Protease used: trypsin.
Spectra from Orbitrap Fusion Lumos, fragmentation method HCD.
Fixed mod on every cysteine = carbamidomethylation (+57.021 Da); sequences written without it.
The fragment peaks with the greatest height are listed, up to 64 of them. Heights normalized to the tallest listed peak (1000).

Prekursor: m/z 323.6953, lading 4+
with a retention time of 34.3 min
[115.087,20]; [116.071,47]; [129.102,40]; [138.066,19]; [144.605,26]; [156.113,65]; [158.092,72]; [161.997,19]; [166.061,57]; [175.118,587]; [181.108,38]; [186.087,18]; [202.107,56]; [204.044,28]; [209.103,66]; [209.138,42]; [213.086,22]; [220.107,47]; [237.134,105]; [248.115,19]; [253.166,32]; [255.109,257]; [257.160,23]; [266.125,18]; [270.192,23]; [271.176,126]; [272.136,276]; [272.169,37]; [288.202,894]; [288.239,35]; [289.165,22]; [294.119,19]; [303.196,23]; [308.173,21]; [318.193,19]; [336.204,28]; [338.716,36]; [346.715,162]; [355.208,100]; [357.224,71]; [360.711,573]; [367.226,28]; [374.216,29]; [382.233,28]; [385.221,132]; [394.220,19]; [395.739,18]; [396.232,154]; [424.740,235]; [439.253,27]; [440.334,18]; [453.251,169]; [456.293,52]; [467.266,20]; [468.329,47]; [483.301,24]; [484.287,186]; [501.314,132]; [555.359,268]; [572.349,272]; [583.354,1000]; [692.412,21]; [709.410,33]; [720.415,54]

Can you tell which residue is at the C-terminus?
It is arginine (R).

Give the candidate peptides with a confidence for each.
1) DRIVVHAGGVIR: confident

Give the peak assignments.
583.35 → b(5)
288.20 → y(2)
175.12 → y(1)
360.71 → b(6)^2+
272.14 → b(2)
572.35 → y(6)
555.36 → a(5)
255.11 → b(2)-NH3
424.74 → b(8)^2+
484.29 → b(4)
453.25 → b(9)^2+
396.23 → b(7)^2+
501.31 → y(5)
385.22 → b(3)
271.18 → y(2)-NH3
237.13 → internal VH
355.21 → y(7)^2+
158.09 → y(1)-NH3
357.22 → a(3)
209.10 → internal HA
720.42 → b(6)
456.29 → a(4)
468.33 → internal RIVV
209.14 → internal VH-CO
181.11 → internal HA-CO
709.41 → y(7)
336.20 → internal VVH
144.61 → y(2)^2+
270.19 → y(2)-H2O
308.17 → internal VHA
467.27 → b(4)-NH3
266.13 → internal HAG
186.09 → internal AGG

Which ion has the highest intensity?
m/z 583.354 is b(5): the first 5 residues (DRIVV), charge 1+.

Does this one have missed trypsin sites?
Missed cleavage count: 1; located after R2.